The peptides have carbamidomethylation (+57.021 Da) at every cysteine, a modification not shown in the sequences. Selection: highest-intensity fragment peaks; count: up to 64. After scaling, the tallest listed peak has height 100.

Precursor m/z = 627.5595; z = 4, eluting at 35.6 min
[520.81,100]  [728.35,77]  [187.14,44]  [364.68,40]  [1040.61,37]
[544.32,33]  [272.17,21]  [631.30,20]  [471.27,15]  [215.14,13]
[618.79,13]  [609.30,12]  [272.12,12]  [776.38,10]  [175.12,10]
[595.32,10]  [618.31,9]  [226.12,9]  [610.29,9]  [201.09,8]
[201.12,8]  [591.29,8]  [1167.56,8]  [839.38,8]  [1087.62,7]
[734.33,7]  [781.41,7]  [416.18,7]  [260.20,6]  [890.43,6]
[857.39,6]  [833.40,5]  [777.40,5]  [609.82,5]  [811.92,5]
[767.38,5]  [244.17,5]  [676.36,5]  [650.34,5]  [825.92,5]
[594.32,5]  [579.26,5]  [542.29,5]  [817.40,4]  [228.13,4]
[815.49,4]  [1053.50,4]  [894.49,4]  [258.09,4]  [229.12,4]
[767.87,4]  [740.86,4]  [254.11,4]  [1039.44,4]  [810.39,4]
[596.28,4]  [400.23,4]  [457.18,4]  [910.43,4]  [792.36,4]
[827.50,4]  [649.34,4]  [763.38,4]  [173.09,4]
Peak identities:
mz,ion
175.12,y1
272.17,y2
400.23,y3
471.27,y4
631.30,y5
728.35,y6
364.68,y6++
857.39,y7
201.09,b2
272.12,b3
740.86,b15++
776.38,b16++
825.92,b17++
890.43,b18++
839.38,y7-H2O
1053.50,y20-NH3++
254.11,b3-H2O
767.38,b16-H2O++
767.87,b16-NH3++
817.40,b17-NH3++
173.09,a2
228.13,int GAV
457.18,int PCAQ
Peptide: EAALNDKKPGPGMNGAVEPCAQPR (confidence 0.90)
Monoisotopic mass: 2506.2057 Da; Precursor error: +1.3 ppm; Matched intensity: 39%; Bonds covered: 11 of 23; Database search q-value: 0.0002; Protein match: Na(+)/H(+) exchange regulatory cofactor NHE-RF3 (Pdzk1, Q9JIL4); Protein positions: 111-134; Organism: Mus musculus

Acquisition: Biological source: Mus musculus. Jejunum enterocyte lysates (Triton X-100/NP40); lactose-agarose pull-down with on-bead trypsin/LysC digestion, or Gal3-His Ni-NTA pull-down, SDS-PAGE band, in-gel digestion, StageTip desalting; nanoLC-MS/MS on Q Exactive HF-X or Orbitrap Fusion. Conditions of this sample: strain: C57BL/6; material: jejunum enterocytes. The protease used was trypsin. Fragmentation = HCD.